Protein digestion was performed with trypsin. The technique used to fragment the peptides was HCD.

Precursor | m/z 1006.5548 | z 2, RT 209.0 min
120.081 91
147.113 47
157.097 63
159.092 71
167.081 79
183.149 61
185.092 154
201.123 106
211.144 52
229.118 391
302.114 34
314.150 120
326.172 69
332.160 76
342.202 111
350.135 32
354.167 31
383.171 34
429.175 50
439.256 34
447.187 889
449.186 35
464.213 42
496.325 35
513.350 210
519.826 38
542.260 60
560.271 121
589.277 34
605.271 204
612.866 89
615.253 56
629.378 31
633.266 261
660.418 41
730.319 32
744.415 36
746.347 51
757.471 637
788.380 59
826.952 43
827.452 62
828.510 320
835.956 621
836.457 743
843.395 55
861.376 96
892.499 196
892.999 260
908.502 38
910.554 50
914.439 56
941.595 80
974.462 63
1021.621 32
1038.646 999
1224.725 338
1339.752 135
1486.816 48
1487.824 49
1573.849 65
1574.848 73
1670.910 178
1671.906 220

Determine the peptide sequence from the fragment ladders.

The neutral mass of the precursor (m/z 1006.5548, 2+) is 2011.095 Da.

From the C-terminus, the y series, with water plus one proton (19.018) as its origin:
y1 147.113: +128.095 = K
y(n) 513.350: +366.237 = an unresolved gap
y(n) 660.418: +147.068 = F
y(n) 757.471: +97.053 = P
y(n) 828.510: +71.039 = A
y(n) 941.595: +113.085 = L/I
y(n) 1038.646: +97.051 = P
y(n) 1224.725: +186.079 = W
y(n) 1339.752: +115.027 = D
y(n) 1486.816: +147.064 = F
y(n) 1573.849: +87.033 = S
y(n) 1670.910: +97.061 = P
The whole peptide (MH+) lies 341.19 above the last y ion, matching an unresolved gap

For the b series, read from the N-terminus and start from a proton (1.007):
b2 229.118: +228.111 = possibly D + L/I, or E + V, or M + P
b3 342.202: +113.084 = L/I
b4 439.256: +97.054 = P
b(n) 788.380: +349.124 = possibly W + Y
b(n) 974.462: +186.082 = W

Partial sequence: [228.111 Da]LPSFDWPLAPF[366.237 Da]K. L stands for leucine or isoleucine, which have the same mass.

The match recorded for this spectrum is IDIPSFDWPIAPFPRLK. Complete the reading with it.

Gap 228.111 -> ID (228.111)
Gap 366.237 -> PRL (366.238)
The whole peptide comes to 2011.093 Da, against 2011.095 measured.

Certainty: very high, 99%
What each peak is: 120.081 imm. F, 147.113 y1, 157.097 internal PS-CO, 159.092 imm. W, 167.081 internal PS-H2O, 183.149 internal IP-CO, 185.092 internal PS, 201.123 a2, 211.144 internal IP, 229.118 b2, 302.114 internal DW, 314.150 internal PSF-H2O, 326.172 internal DIP, 332.160 internal PSF, 342.202 b3, 350.135 internal SFD, 439.256 b4, 447.187 internal PSFD, 496.325 y4-NH3, 513.350 y4, 519.826 y9++, 612.866 y10++, 633.266 internal PSFDW, 660.418 y5, 730.319 internal PSFDWP, 757.471 y6, 788.380 b7, 826.952 y14-H2O++, 827.452 y14-H2O++ isotope, 828.510 y7, 835.956 y14++, 836.457 y14++ isotope, 892.499 y15++, 892.999 y15++ isotope, 941.595 y8, 974.462 b8, 1021.621 y9-NH3, 1038.646 y9, 1224.725 y10, 1339.752 y11, 1486.816 y12, 1487.824 y12 isotope, 1573.849 y13, 1574.848 y13 isotope, 1670.910 y14, 1671.906 y14 isotope